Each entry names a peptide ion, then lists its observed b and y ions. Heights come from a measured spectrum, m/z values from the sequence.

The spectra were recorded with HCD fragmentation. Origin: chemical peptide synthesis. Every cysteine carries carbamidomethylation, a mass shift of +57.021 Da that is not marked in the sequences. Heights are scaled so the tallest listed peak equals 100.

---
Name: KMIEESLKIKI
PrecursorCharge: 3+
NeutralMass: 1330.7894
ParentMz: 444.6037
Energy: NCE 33
mz: [132.102, 251.192, 260.143, 260.197, 307.734, 351.250, 373.227, 373.281, 480.292, 501.376, 502.269, 536.834, 600.855, 602.354, 614.460, 631.312, 701.492, 718.344, 830.535, 831.428, 959.577, 1072.607]
int: [71, 5, 13, 75, 5, 14, 23, 27, 14, 59, 20, 18, 5, 14, 16, 17, 25, 17, 38, 17, 100, 16]
ann: ["y(1)", "y(4) 2+", "b(2)", "y(2)", "y(5) 2+", "y(6) 2+", "b(3)", "y(3)", "y(8) 2+", "y(4)", "b(4)", "y(9) 2+", "b(10) 2+", "y(10) 2+", "y(5)", "b(5)", "y(6)", "b(6)", "y(7)", "b(7)", "y(8)", "b(9)"]

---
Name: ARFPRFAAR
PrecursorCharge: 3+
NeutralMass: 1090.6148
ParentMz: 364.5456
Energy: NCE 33
mz: [175.119, 228.146, 246.156, 310.685, 314.688, 317.193, 359.211, 375.214, 423.740, 432.746, 459.259, 464.262]
int: [100, 43, 26, 9, 19, 49, 49, 61, 21, 98, 13, 69]
ann: ["y(1)", "b(2)", "y(2)", "y(5) 2+", "b(5) 2+", "y(3)", "y(6) 2+", "b(3)", "b(7) 2+", "y(7) 2+", "b(8) 2+", "y(4)"]

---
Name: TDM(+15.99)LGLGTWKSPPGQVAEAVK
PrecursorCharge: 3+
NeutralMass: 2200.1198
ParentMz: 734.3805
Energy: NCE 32
mz: [147.113, 217.082, 246.181, 317.218, 364.117, 446.261, 449.753, 477.201, 498.280, 517.298, 534.223, 541.796, 560.279, 605.843, 616.366, 647.307, 698.883, 749.407, 777.917, 801.446, 834.459, 862.970, 898.499, 919.512, 993.030, 995.552, 1082.584, 1206.582, 1210.679]
int: [25, 37, 9, 15, 70, 7, 13, 8, 100, 15, 12, 7, 11, 9, 13, 9, 8, 5, 36, 14, 14, 54, 60, 22, 7, 100, 43, 12, 6]
ann: ["y(1)", "b(2)", "y(2)", "y(3)", "b(3)", "y(4)", "y(9) 2+", "b(4)", "y(10) 2+", "y(5)", "b(5)", "y(11) 2+", "b(10) 2+", "y(12) 2+", "y(6)", "b(6)", "y(13) 2+", "y(14) 2+", "y(15) 2+", "y(8)", "y(16) 2+", "y(17) 2+", "y(9)", "y(18) 2+", "y(19) 2+", "y(10)", "y(11)", "b(11)", "y(12)"]

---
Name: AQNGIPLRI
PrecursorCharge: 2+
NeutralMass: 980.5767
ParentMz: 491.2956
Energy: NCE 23
mz: [132.102, 200.103, 288.203, 314.146, 371.167, 391.748, 401.287, 425.748, 455.777, 484.251, 498.340, 611.424, 668.445, 694.388, 782.488]
int: [2, 45, 2, 7, 8, 1, 1, 2, 5, 18, 100, 6, 21, 1, 82]
ann: ["y(1)", "b(2)", "y(2)", "b(3)", "b(4)", "y(7) 2+", "y(3)", "b(8) 2+", "y(8) 2+", "b(5)", "y(4)", "y(5)", "y(6)", "b(7)", "y(7)"]

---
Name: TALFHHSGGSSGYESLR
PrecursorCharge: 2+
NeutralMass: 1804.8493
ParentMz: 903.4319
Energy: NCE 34
mz: [173.092, 175.119, 286.176, 375.235, 570.303, 618.784, 687.313, 707.362, 1012.469, 1082.501, 1099.501, 1236.560, 1373.619]
int: [30, 40, 23, 17, 26, 16, 31, 12, 54, 13, 100, 90, 21]
ann: ["b(2)", "y(1)", "b(3)", "y(3)", "b(5)", "y(12) 2+", "y(13) 2+", "b(6)", "y(10)", "b(11)", "y(11)", "y(12)", "y(13)"]

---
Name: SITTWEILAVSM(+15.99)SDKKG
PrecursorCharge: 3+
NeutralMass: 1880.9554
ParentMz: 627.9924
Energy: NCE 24
mz: [201.123, 204.134, 302.171, 332.229, 526.276, 534.288, 582.818, 647.340, 740.379, 768.356, 790.903, 841.427, 867.424, 938.461, 1051.545]
int: [26, 3, 6, 4, 3, 4, 3, 7, 23, 9, 20, 100, 4, 7, 6]
ann: ["b(2)", "y(2)", "b(3)", "y(3)", "y(10) 2+", "y(5)", "y(11) 2+", "y(12) 2+", "y(13) 2+", "y(7)", "y(14) 2+", "y(15) 2+", "y(8)", "y(9)", "y(10)"]

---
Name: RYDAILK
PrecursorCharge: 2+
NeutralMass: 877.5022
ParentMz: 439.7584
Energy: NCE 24
mz: [147.113, 253.622, 260.197, 310.164, 320.172, 366.706, 373.281, 435.199, 444.318, 506.236, 559.345, 619.320, 722.408, 732.404]
int: [56, 1, 36, 2, 1, 1, 1, 24, 15, 28, 1, 100, 1, 74]
ann: ["y(1)", "b(4) 2+", "y(2)", "b(5) 2+", "b(2)", "b(6) 2+", "y(3)", "b(3)", "y(4)", "b(4)", "y(5)", "b(5)", "y(6)", "b(6)"]

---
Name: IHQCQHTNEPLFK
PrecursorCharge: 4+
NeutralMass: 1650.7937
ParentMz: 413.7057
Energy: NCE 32
mz: [147.113, 147.594, 204.136, 251.150, 252.663, 294.181, 379.209, 402.682, 407.265, 453.206, 504.318, 510.227, 539.240, 574.749, 623.275, 667.298, 804.357]
int: [66, 1, 1, 77, 27, 100, 14, 13, 33, 16, 34, 33, 3, 21, 2, 6, 4]
ann: ["y(1)", "y(2) 2+", "y(3) 2+", "b(2)", "y(4) 2+", "y(2)", "b(3)", "b(6) 2+", "y(3)", "b(7) 2+", "y(4)", "b(8) 2+", "b(4)", "b(9) 2+", "b(10) 2+", "b(5)", "b(6)"]